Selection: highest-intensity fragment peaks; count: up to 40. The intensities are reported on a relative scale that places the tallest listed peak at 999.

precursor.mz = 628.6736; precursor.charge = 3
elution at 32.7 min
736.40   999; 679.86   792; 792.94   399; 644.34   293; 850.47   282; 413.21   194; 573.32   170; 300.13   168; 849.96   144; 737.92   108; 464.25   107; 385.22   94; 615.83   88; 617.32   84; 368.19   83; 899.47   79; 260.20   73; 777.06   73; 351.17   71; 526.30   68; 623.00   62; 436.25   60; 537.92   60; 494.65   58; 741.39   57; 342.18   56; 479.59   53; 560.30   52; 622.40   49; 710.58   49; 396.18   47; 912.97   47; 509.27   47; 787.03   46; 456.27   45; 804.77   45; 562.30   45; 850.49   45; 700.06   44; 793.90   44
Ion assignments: y2 +LK 260.20 | y5 +PSE 573.32 | y11^2 615.83 | y12^2 +G 644.34 | y13^2 +A 679.86 | y14^2 +L 736.40 | y15^2 +L 792.94 | y16^2 +N 849.96 | b3 +ANN 300.13 | b4 +L 413.21 | b5 +L 526.30 | b5-17 509.27 | a4 385.22 | parent-17^3 623.00 | int(NNL) 342.18 | y16^2 13C 850.47
Match: ANNLLAGLRGEAMPSELK
Match probability: 90%
PTMs: none | Elemental formula: C80H138N24O26S | Calculated mass: 1882.9935 Da | Explained intensity: 73% | Bonds covered: 8 of 17 | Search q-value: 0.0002 | From protein: Glyoxylate reductase/hydroxypyruvate reductase (Grhpr, Q91Z53) | Stretches of unproven order: A1-N2, L8-M13, P14-E16, L17-K18

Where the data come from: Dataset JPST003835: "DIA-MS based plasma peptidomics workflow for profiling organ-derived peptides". The biological source of the sample is Mus musculus. Conditions of this sample: material: pancreas; extract: endogenous peptide extract. Protease digestion: not performed. Recorded on timsTOF HT.